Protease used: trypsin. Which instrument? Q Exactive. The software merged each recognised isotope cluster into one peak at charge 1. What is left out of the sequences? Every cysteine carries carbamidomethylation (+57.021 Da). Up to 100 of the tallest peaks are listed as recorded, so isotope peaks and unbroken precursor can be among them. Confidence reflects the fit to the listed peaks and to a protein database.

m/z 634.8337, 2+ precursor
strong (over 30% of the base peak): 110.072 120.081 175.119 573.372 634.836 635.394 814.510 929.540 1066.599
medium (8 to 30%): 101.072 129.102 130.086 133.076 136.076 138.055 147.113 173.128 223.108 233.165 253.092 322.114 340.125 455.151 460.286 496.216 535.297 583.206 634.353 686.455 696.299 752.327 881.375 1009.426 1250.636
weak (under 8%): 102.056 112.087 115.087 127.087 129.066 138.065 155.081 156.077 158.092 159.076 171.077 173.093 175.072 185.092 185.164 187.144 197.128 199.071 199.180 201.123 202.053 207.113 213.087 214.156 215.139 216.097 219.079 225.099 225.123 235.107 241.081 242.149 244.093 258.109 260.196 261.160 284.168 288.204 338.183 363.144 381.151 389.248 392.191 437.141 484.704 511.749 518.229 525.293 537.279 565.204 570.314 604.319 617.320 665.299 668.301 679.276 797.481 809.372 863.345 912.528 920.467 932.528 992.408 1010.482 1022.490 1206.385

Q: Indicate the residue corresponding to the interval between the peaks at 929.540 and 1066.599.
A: Between the peaks lies a gap of 137.059, matching histidine (H), for which the residue mass is 137.059.

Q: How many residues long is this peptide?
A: It has 11 residues.

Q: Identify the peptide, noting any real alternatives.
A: SDHDQIIATLR, probability 99%

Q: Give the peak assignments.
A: 101.07 is immonium Q, 110.07 is immonium H, 112.09 is immonium R-NH3, 155.08 is int AT-H2O, 158.09 is y1-NH3, 173.09 is int AT, 175.07 is a2, 175.12 is y1, 187.14 is int TL-CO, 197.13 is int TL-H2O, 214.16 is int QI-CO, 215.14 is int TL, 216.10 is int DQ-CO, 225.10 is int DH-CO, 242.15 is int QI, 244.09 is int DQ, 253.09 is int DH, 288.20 is y2, 322.11 is b3-H2O, 340.13 is b3, 381.15 is int HDQ, 389.25 is y3, 437.14 is b4-H2O, 455.15 is b4, 460.29 is y4, 525.29 is y9-NH3++, 565.20 is b5-H2O, 573.37 is y5, 583.21 is b5, 634.84 is parent++, 668.30 is a6, 679.28 is b6-NH3, 686.46 is y6, 696.30 is b6, 797.48 is y7-NH3, 809.37 is b7, 814.51 is y7, 929.54 is y8, 1066.60 is y9